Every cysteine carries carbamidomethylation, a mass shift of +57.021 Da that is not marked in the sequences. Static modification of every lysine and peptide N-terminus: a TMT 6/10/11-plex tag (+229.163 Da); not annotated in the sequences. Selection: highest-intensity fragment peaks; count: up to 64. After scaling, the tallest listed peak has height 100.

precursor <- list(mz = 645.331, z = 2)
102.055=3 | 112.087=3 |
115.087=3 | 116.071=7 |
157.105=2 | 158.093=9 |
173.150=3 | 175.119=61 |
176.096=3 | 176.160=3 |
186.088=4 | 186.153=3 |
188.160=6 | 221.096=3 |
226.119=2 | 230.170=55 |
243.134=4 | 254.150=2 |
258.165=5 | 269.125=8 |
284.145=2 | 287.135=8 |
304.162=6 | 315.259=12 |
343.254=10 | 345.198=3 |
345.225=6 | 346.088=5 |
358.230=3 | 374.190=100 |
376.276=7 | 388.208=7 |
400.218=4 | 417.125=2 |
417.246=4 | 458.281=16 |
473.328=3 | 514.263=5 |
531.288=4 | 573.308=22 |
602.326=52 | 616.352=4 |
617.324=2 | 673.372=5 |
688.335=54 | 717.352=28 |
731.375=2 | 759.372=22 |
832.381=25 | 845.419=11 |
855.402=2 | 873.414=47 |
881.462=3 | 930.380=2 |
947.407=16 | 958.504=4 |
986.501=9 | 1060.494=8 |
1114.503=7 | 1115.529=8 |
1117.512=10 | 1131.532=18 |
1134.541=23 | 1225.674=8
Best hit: IDDDANLER
Match probability: 99%
Close rivals: none
Monoisotopic mass: 1288.6462 Da | Bonds covered: 8 of 8 | Organism: Homo sapiens | Order not fixed by the main ion series: none
Fragment matches: y1 = 175.119; cleaved tag = 230.170; b4 = 688.335; y5 = 602.326; b6 = 873.414; y6 = 717.352; y7 = 832.381; b3 = 573.308; b5 = 759.372; y8 = 947.407; b2 = 458.281; a1 = 315.259; a6 = 845.419; b1 = 343.254; y1-NH3 = 158.093; b7 = 986.501; y2-NH3 = 287.135; y2 = 304.162; int. DDD = 346.088; y4-NH3 = 514.263; a7 = 958.504; y3-NH3 = 400.218; int. LE = 243.134; y3 = 417.246; int. AN = 186.088; y4 = 531.288; imm R-NH3 = 112.087; imm E = 102.055; a5 = 731.375; b6-H2O = 855.402; y8-NH3 = 930.380; int. DDDA = 417.125

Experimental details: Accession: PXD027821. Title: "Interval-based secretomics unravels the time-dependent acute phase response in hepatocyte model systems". This sample is of Homo sapiens origin. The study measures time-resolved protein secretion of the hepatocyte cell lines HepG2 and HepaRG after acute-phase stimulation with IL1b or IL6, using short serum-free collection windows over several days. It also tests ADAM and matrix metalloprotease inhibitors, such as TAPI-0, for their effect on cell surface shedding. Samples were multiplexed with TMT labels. Conditions of this sample: material: secretome (cell culture supernatant). Peptides were produced with trypsin as the protease. Source instrument: Q Exactive.